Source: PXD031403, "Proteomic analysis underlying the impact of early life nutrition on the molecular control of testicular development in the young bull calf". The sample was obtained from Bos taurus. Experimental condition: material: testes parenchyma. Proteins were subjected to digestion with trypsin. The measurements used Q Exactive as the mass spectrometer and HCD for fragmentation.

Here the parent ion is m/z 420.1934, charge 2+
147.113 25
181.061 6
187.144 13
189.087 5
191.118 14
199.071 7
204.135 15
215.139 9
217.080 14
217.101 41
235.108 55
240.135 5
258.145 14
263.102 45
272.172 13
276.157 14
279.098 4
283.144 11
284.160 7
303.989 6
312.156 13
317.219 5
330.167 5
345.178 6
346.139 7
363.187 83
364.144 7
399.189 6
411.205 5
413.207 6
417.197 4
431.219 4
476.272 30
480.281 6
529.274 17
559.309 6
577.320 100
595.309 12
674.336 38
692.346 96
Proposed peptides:
#1 DEDYLGK (prob. 0.90)
Formula: C36H54N8O15
Intensity explained: 10%
Bonds covered: 5 of 6
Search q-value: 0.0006
Protein: SEC23-interacting protein (SEC23IP, A0AAA9TNE8)
Location: 898-904
Order taken from the database: D1-E2
Identified fragments: y1 at 147.11 | y2 at 204.14 | a2 at 217.08 | y3 at 317.22 | y4 at 480.28 | y5 at 595.31
Probable second peptide in the scan: FDTISEK, charge 2, m/z 420.21; its peaks: b2 at 263.10 | y2 at 276.16 | y3 at 363.19 | y4 at 476.27 | y5 at 577.32 | y6 at 692.35